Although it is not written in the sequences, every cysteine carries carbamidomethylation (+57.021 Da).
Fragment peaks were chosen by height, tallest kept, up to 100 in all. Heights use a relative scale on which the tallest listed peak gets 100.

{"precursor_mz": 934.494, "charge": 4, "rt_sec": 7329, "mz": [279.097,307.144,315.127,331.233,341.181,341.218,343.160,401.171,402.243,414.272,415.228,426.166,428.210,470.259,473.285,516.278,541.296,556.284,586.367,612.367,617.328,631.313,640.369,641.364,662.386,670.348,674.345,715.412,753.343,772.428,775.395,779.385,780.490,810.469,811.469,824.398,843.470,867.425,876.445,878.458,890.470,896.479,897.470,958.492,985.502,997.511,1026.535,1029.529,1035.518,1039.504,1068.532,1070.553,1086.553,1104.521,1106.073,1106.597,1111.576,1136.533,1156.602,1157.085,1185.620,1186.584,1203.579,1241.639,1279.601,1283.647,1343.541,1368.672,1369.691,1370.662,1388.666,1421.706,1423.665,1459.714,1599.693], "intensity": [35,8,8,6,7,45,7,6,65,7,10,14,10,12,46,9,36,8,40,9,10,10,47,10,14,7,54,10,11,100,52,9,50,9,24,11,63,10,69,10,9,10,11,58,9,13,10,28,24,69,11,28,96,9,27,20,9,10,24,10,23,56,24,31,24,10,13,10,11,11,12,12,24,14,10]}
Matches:
1. NLIEAVQQTGGAAGLTAAVDRPDSTLVGADAGELAGLGR | 90%
Molecular formula: C157H264N48O57
Theoretical neutral mass: 3733.9235 Da
Intensity explained: 51%
Bonds covered: 22 of 38
Source protein: 4-hydroxy-tetrahydrodipicolinate reductase (dapB, P38103)
Species: Pseudomonas aeruginosa
Annotation:
  315.127 int. GADA
  341.218 b3
  343.160 int. VGAD
  402.243 y4
  428.210 int. EAVQ
  470.259 b4
  473.285 y5
  541.296 b5
  586.367 y6
  612.367 a6
  640.369 b6
  715.412 y7
  772.428 y8
  843.470 y9
  878.458 b8-H2O
  896.479 b8
  958.492 y10
  985.502 y20++
  1026.535 y21-NH3++
  1029.529 y11
  1068.532 y12-H2O
  1070.553 y22++
  1086.553 y12
  1106.073 y23++
  1111.576 b11
  1156.602 y24++
  1185.620 y13
  1241.639 y26++
  1369.691 y30++

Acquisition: The sample analysed here came from Pseudomonas aeruginosa PAO1. Sample details: strain: PAO1; material: cell lysate; medium: iron-starvation medium. Enzyme: trypsin. Run on Q Exactive.